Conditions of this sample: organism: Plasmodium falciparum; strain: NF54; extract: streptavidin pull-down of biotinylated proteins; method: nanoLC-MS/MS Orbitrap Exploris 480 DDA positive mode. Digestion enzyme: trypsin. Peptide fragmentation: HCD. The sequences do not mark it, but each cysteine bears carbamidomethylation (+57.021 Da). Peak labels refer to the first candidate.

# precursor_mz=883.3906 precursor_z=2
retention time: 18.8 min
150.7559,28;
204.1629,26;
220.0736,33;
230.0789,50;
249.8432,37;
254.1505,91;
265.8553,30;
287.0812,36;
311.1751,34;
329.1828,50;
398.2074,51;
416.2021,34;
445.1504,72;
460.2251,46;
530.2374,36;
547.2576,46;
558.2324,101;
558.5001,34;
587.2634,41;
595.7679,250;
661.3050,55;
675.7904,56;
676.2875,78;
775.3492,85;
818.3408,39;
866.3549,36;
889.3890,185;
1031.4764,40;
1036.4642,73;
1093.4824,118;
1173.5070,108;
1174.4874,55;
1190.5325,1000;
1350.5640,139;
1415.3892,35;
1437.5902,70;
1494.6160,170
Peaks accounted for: 460.2251 [y4] | 547.2576 [y5] | 661.3050 [y6] | 775.3492 [y7] | 889.3890 [y8] | 1036.4642 [y9] | 1093.4824 [y10] | 1190.5325 [y11] | 595.7679 [y11(2+)] | 1350.5640 [y12] | 675.7904 [y12(2+)] | 1437.5902 [y13] | 1494.6160 [y14] | 329.1828 [b4] | 530.2374 [y5-17] | 1173.5070 [y11-17] | 587.2634 [y11-17(2+)] | 254.1505 [b3-18] | 311.1751 [b4-18] | 398.2074 [b5-18] | 558.2324 [b6-18] | 676.2875 [y12(2+)+i]
Interpretation: GTIGSCPGFNNNSGNNR - 99%
PTMs: only the fixed ones; Bonds covered: 11 of 16; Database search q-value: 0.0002; Residues the ladder does not order: G1-I3, G14-R17